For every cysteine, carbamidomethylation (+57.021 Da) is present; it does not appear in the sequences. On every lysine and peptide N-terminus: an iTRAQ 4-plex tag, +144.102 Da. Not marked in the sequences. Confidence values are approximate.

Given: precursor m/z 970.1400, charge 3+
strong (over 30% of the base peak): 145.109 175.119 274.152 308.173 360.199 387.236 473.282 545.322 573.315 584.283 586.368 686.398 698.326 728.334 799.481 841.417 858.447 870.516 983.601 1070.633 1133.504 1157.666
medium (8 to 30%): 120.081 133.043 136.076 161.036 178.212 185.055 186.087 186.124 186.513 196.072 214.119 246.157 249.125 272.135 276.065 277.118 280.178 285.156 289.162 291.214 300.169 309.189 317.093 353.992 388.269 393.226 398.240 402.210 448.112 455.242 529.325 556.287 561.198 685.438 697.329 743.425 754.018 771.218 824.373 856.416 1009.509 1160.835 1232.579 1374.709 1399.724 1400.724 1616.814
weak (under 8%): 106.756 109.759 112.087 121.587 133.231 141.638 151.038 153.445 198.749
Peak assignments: 112.087 [imm. R-NH3], 133.043 [imm. C(cam)], 145.109 [cleaved tag], 175.119 [y1], 186.087 [int AN], 186.124 [int NV-CO], 214.119 [int NV], 246.157 [a1], 272.135 [y2-NH3], 274.152 [b1], 276.065 [int DC], 285.156 [int ANV], 289.162 [y2], 300.169 [int LW], 360.199 [y3], 387.236 [b2], 398.240 [int LANV], 448.112 [int GDCD], 473.282 [y4], 545.322 [a3], 573.315 [b3], 586.368 [y5], 685.438 [y6], 686.398 [b4], 743.425 [b5], 799.481 [y7], 858.447 [b6], 870.516 [y8], 983.601 [y9], 1070.633 [y10], 1133.504 [b8], 1157.666 [y11], 1232.579 [b9], 1374.709 [y13]
Candidate peptides: {"ELWLGDCDVTNSGCSSLANVLLANR": "99%"}
PTMs: only the fixed ones; Calculated mass: 2907.3977 Da; Precursor error: +0.2 ppm; Protein: Ribonuclease inhibitor (Rnh1, Q91VI7); Protein positions: 369-393; Observed mass: 2907.398 Da; Residues whose order the peaks leave open: C7-D8, T10-S12, G13-C14

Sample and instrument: Biological source: Mus musculus. Digestion of the proteins employed trypsin. Measurements were performed with Q Exactive as the instrument.